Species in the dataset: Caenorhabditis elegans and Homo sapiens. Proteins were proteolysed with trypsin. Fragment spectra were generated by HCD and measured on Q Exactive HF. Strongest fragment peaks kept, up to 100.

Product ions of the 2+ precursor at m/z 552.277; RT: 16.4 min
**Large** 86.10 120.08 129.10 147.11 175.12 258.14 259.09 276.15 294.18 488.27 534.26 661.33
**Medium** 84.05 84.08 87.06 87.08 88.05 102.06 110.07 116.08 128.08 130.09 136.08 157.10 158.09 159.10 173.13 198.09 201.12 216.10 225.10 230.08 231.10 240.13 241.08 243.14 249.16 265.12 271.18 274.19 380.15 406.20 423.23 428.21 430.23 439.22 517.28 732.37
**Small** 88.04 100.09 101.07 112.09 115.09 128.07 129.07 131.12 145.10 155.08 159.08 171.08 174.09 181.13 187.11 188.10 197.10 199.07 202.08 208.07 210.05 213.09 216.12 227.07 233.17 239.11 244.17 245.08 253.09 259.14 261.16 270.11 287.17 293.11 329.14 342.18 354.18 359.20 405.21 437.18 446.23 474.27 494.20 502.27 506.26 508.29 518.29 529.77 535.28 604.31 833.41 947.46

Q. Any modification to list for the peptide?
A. The answer is no.

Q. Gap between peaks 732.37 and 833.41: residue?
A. Delta = 101.04; match: threonine (T) (residue mass 101.05).

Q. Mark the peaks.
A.
- 175.12: y1 +R
- 359.20: y3 +PS
- 517.28: y5 +GT
- 604.31: y6 +S
- 661.33: y7 +G
- 732.37: y8 +A
- 833.41: y9 +T
- 947.46: y10 +N
- 157.10: b2 +GV
- 158.09: y1-NH3
- 342.18: y3-NH3
- 354.18: b4-H2O
- 129.10: a2
- 243.14: a3
- 87.06: N immonium
- 112.09: R-NH3 immonium

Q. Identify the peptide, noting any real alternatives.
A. GVNTAGSGTPSR (confidence 99%)

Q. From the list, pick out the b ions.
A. b2.